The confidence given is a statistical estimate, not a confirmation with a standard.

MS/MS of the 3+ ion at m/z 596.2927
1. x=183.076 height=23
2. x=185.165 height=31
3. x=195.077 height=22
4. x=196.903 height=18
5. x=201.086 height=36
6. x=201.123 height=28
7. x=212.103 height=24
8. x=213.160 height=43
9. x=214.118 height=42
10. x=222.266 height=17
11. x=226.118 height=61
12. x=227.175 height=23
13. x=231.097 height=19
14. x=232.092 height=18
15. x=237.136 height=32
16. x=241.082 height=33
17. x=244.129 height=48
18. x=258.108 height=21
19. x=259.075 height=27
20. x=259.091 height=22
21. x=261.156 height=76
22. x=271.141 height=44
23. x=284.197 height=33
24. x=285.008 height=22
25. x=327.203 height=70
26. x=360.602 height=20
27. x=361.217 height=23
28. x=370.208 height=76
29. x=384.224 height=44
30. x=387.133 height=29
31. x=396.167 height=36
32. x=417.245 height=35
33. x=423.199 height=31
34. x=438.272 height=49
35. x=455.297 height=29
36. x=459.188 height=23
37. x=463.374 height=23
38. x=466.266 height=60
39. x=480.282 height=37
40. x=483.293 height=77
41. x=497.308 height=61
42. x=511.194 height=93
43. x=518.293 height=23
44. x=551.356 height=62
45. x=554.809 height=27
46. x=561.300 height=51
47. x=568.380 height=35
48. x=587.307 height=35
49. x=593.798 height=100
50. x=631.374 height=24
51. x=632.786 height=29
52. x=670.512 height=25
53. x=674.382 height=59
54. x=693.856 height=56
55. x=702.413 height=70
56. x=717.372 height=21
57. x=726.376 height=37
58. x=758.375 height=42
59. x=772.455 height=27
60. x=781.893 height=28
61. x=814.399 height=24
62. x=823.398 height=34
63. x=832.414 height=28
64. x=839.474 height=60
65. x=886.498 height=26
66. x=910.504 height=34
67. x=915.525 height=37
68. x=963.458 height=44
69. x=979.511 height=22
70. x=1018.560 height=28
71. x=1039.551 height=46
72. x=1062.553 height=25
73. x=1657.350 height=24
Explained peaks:
- 593.80: y11^2
- 261.16: y2
- 702.41: y7
- 839.47: y8
- 693.86: y13^2
- 244.13: a3
- 1039.55: y10
- 271.14: int(GVN)
- 758.38: y14^2
- 726.38: y14-CH4SO^2
- 417.25: y4
- 910.50: y9
- 631.37: y6
- 518.29: y5
Best candidate: AAEESLM[+15.9949]EAHALTGVNK (firm)
Modified residues: oxidation on M7
Elemental formula: C74H123N21O28S
Monoisotopic mass: 1785.8567 Da
Mass error: -0.2 ppm
Matched intensity: 25%
Protein: Multidrug resistance protein, FusA/NodT family (CT1286, Q8KCX1)
Position in protein: 299-315

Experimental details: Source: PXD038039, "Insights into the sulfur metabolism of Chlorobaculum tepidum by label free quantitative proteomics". Taxonomy: Chlorobaculum tepidum TLS. The digestion used trypsin. The method of fragmentation was HCD.